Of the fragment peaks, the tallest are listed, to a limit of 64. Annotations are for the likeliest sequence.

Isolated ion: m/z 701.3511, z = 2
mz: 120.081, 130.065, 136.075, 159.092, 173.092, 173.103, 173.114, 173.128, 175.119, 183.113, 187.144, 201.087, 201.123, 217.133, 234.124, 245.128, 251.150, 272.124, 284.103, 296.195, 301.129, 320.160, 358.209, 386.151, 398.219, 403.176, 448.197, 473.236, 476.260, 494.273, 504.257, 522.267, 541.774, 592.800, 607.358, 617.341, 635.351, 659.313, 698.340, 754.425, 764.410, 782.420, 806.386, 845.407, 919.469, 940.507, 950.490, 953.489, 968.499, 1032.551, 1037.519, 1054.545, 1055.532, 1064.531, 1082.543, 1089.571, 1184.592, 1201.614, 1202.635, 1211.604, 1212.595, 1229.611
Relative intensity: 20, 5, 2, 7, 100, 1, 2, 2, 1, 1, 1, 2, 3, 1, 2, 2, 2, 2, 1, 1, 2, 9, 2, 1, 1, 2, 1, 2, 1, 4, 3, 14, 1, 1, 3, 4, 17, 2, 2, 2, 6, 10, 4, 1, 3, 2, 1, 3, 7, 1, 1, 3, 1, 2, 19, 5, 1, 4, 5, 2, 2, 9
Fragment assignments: y2 +PG = 173.092, y3 +F = 320.160, y10 = 1201.614, b2 +EA = 201.087, b3 +A = 272.124, b5 +LH = 522.267, b6 +I = 635.351, b7 +F = 782.420, b8 +W = 968.499, b9 +N = 1082.543, b9^2+ = 541.774, b10 +F = 1229.611, y10-17 = 1184.592, y10-17^2+ = 592.800, b5-18 = 504.257, b6-18 = 617.341, b7-18 = 764.410, b8-18 = 950.490, b9-18 = 1064.531, b10-18 = 1211.604, a5 = 494.273, a6 = 607.358, a7 = 754.425, a8 = 940.507, a9 = 1054.545, internal FP-28 = 217.133, internal FP = 245.128, internal LH = 251.150, internal WN = 301.129, internal HIF = 398.219, internal FWN = 448.197, immonium F = 120.081, immonium W = 159.092, a9 M+1 = 1055.532, y10 M+1 = 1202.635, b10-18 M+1 = 1212.595
Proposed sequence: EAALHIFWNFPG (prob. 0.99)
PTMs: none
Theoretical neutral mass: 1400.6877 Da
Matched intensity: 84%
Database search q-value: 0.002
Organism: Homo sapiens
Residues the ladder does not order: E1-A2, L4-H5, P11-G12

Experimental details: Taxon: Homo sapiens. Sample conditions: material: kidney cells; treatment: proteasome inhibitor MG132; dose: 1 mM; time: 16 hours; medium: SILAC DMEM with 10% dialyzed fetal bovine serum; extract: K-ε-GG ubiquitin remnant peptide enrichment; method: SILAC (heavy Arg10/Lys6 vs light), Orbitrap Elite; silac mix: ASB11 overexpression (heavy) vs empty vector (light). Digestion: trypsin. Fragmentation mode: HCD.